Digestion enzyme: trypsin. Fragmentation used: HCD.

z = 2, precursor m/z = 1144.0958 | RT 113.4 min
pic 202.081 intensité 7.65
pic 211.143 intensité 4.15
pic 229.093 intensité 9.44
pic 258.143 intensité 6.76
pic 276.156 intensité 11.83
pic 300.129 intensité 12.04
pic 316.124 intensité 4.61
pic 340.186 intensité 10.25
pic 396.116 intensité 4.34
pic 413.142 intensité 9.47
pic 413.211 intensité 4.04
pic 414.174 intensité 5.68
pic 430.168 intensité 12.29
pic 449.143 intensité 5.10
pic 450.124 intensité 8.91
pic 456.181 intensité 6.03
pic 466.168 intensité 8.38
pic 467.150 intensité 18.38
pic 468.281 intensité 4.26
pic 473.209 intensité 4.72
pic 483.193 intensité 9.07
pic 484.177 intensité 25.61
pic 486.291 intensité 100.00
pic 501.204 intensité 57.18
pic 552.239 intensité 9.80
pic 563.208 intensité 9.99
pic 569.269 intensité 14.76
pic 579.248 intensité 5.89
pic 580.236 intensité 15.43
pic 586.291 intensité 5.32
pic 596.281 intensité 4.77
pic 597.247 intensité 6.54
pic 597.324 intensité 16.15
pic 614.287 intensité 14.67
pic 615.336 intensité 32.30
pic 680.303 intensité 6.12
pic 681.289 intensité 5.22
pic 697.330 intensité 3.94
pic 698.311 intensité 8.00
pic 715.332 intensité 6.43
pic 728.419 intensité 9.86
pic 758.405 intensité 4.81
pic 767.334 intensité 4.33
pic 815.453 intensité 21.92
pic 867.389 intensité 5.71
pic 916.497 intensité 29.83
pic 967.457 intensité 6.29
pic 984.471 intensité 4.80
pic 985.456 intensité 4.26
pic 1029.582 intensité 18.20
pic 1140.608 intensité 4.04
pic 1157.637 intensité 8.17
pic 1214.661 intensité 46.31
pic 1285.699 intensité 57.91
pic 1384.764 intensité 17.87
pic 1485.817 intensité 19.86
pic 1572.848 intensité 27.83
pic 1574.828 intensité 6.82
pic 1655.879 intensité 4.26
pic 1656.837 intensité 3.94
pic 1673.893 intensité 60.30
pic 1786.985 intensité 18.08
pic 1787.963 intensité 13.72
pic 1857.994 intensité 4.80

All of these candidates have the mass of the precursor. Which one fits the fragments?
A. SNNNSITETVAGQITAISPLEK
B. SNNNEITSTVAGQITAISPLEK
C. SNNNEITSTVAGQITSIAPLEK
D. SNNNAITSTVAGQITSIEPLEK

D = SNNNAITSTVAGQITSIEPLEK.

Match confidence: 99%
Fragment ions:
202.08  b2
211.14  internal PL
229.09  internal NN
258.14  y2-H2O
276.16  y2
300.13  internal NNA
316.12  b3
340.19  internal IEP
413.14  b4-NH3
413.21  internal NNAI
414.17  internal NNNA
430.17  b4
468.28  y4-H2O
473.21  a5
483.19  b5-H2O
484.18  b5-NH3
486.29  y4
501.20  b5
586.29  a6
596.28  b6-H2O
597.32  y5-H2O
614.29  b6
615.34  y5
697.33  b7-H2O
698.31  b7-NH3
715.33  b7
728.42  y6
815.45  y7
916.50  y8
984.47  b10-H2O
985.46  b10-NH3
1029.58  y9
1140.61  y10-NH3
1157.64  y10
1214.66  y11
1285.70  y12
1384.76  y13
1485.82  y14
1572.85  y15
1655.88  y16-H2O
1673.89  y16
1786.99  y17
1857.99  y18